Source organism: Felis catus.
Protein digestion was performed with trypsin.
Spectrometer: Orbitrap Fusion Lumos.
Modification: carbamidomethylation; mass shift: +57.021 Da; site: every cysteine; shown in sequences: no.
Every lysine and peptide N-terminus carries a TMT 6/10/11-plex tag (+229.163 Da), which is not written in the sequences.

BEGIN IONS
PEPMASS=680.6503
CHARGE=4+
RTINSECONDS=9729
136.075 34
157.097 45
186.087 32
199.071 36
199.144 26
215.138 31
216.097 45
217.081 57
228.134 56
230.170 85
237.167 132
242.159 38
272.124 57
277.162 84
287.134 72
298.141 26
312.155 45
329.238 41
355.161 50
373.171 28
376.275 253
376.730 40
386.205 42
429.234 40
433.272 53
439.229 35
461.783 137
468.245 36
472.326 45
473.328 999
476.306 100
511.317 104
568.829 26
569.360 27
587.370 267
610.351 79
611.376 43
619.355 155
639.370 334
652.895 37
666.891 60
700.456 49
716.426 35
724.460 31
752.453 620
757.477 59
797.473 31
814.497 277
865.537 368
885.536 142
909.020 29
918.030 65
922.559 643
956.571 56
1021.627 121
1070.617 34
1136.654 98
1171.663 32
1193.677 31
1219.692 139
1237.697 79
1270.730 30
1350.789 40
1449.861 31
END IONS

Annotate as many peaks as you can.
376.275: y1 | 473.328: y2 | 237.167: y2^2+ | 587.370: y3 | 700.456: y4 | 757.477: y5 | 814.497: y6 | 885.536: y7 | 956.571: y8 | 1070.617: y9 | 1171.663: y10 | 1270.730: y11 | 329.238: b1 | 476.306: b2 | 639.370: b3 | 752.453: b4 | 865.537: b5 | 922.559: b6 | 1021.627: b7 | 1136.654: b8 | 1237.697: b9 | 1350.789: b10 | 1449.861: b11 | 569.360: y3-18 | 797.473: y6-17 | 1219.692: b9-18 | 611.376: a3 | 724.460: a4 | 157.097: GV internal | 186.087: NA internal | 199.071: DT-18 internal | 199.144: VV internal | 215.138: TL internal | 216.097: TN internal | 217.081: DT internal | 228.134: LN internal | 272.124: GVD internal | 287.134: TNA internal | 373.171: GVDT internal | 386.205: VTNA internal | 429.234: VDTL internal | 136.075: immonium Y | 230.170: whole tag

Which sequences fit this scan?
{"VFYLLGVDTLVVTNAAGGLNPK": 0.99}

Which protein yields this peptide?
Purine nucleoside phosphorylase (PNP, A0ABI7XWD4), residues 116 to 137.

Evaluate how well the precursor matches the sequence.
Error -0.2 ppm vs. calculated m/z 680.6504.

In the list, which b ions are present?
b1, b2, b3, b4, b5, b6, b7, b8, b9, b10 and b11.

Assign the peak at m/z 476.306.
The peak at m/z 476.306 belongs to b2, i.e. the first 2 residues (VF), charge 1+.